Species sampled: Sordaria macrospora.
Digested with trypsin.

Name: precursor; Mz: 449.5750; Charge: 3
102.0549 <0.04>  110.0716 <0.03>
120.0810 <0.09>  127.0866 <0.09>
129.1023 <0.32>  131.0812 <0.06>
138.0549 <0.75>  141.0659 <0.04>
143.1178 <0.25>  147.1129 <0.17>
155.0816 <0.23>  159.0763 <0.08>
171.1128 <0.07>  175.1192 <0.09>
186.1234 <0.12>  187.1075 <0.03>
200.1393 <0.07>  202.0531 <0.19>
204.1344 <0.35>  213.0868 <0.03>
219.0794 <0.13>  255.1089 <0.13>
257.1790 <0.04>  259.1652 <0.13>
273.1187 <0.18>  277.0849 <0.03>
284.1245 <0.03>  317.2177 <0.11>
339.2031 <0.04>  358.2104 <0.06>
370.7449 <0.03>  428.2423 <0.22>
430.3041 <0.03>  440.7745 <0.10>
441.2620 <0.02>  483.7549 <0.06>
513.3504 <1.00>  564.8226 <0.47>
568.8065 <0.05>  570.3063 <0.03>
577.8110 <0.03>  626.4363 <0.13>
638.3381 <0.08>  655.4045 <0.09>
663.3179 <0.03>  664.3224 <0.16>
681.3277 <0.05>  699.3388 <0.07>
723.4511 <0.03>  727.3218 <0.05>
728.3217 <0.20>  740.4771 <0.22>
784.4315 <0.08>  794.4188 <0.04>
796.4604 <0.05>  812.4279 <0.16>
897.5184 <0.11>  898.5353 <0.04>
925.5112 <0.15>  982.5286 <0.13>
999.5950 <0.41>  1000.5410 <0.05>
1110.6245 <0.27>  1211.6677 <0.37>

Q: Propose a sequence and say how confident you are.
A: {"AM(+15.99)ETSRPQLLGK": "99%"}

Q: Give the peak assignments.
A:
| m/z | ion |
|---|---|
| 564.8226 | y10(2+) |
| 999.5950 | y9 |
| 1211.6677 | y11-CH4SO |
| 204.1344 | y2 |
| 129.1023 | y1-H2O |
| 1110.6245 | y10-H2O |
| 155.0816 | b2-CH4SO |
| 428.2423 | p-CH4SO(3+) |
| 147.1129 | y1 |
| 219.0794 | b2 |
| 186.1234 | y2-H2O |
| 317.2177 | y3 |
| 440.7745 | y8-H2O(2+) |
| 638.3381 | y11(2+) |
| 339.2031 | int PQL |
| 102.0549 | immonium E |
| 187.1075 | y2-NH3 |
| 430.3041 | y4 |
| 284.1245 | b3-CH4SO |
| 441.2620 | y8-NH3(2+) |

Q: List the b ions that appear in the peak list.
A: b2.

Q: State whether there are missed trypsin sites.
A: Missed sites: 0.

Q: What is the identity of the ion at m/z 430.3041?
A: It is y4 at m/z 430.3041: the last 4 residues (LLGK), charge 1+.

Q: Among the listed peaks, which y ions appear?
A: y1, y2, y3, y4, y9, y10 and y11.